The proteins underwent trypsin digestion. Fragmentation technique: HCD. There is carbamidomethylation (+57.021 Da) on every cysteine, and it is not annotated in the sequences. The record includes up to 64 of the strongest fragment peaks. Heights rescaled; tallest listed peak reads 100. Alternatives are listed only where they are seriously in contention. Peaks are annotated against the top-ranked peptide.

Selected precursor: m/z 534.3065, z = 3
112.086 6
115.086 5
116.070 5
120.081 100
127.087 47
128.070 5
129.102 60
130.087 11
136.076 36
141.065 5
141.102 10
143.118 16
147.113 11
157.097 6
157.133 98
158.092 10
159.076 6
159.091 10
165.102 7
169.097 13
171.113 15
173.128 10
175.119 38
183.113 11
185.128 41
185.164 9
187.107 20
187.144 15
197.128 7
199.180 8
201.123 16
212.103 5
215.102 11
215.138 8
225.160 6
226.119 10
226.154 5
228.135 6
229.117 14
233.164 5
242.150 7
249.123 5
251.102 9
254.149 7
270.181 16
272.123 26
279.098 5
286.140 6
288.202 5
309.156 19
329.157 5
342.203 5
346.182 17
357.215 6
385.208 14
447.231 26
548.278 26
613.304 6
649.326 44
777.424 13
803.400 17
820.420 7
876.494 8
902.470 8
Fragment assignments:
y1 +R 175.119
y3 +GN 346.182
y4 +T 447.231
y5 +T 548.278
y6 +T 649.326
y7 +K[Carbamyl] 820.420
b2 +AL 185.128
y1-NH3 158.092
y3-NH3 329.157
y7-NH3 803.400
y8-NH3 902.470
a2 157.133
int(VGL) 270.181
int(DVG) 272.123
int(LLD) 342.203
int(LDVG) 385.208
immonium R-NH3 112.086
Sequence: ALLDVGLVK[Carbamyl]TTTGNR
Est. probability: 70%
Close rivals: [Carbamyl]-ALLDVGLVKTTTGNR 10%